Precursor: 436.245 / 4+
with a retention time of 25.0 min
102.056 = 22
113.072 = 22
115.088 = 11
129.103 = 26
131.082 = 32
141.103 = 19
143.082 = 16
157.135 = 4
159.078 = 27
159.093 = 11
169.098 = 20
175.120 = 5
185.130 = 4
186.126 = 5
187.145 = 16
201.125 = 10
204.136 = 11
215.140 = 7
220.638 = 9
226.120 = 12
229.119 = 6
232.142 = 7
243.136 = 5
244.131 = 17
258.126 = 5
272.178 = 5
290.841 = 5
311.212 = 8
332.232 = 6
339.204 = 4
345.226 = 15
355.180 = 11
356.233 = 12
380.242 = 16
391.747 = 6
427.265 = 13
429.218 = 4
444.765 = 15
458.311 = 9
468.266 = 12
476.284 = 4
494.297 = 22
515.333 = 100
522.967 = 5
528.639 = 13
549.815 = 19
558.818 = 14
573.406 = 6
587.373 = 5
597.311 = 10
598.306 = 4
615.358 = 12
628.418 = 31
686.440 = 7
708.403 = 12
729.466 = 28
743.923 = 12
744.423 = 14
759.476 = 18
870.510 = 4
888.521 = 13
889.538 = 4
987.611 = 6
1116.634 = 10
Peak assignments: 204.14: y2 +GK, 332.23: y3 +K, 573.41: y5 +KL, 759.48: y7 +GE, 380.24: y7 2+, 888.52: y8 +E, 444.77: y8 2+, 494.30: y9 2+ +V, 1116.63: y10 +E, 558.82: y10 2+, 615.36: y11 2+ +L, 708.40: y12 2+ +W, 743.92: y13 2+ +A, 528.64: y14 3+ +P, 159.08: b2 +GT, 129.10: y1-H2O, 186.13: y2-H2O, 870.51: y8-H2O, 549.82: y10-H2O 2+, 131.08: a2, 355.18: int PAW, 429.22: int WLE, 468.27: int PAWL, 597.31: int PAWLE, 102.06: imm. E, 159.09: imm. W, 744.42: y13 2+ iso1
Best candidate: GTPAWLEVEGEKLKGK
Estimated probability: 0.99
Alternative assignments: none close
Modifications: none | Elemental formula: C79H128N20O24 | Monoisotopic mass: 1740.9410 Da | Intensity explained: 45% | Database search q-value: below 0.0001 | Source protein: Small ribosomal subunit protein uS4 (rpsD, A0A4P6HSP9) | Precursor neutral mass: 1740.951 Da | Residues the ladder does not order: G1-T2, G10-E11, K12-L13, G15-K16
Another precursor seems to contribute: AATLGILGR [z=2] - 143.08: b2, 175.12: y1, 232.14: y2, 244.13: b3, 345.23: y3, 458.31: y4, 515.33: y5, 628.42: y6, 729.47: y7

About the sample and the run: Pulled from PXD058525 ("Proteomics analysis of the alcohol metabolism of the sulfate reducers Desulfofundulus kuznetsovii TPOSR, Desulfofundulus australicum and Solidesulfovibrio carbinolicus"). Experimental condition: material: cells; genotype: wild type; treatment: electron donor: ethanol; dose: 20 mM; medium: sulfate basal medium with cobalt and vitamin B12; time: mid-exponential phase. Cleaved with trypsin. Setup: Orbitrap Exploris 480, HCD.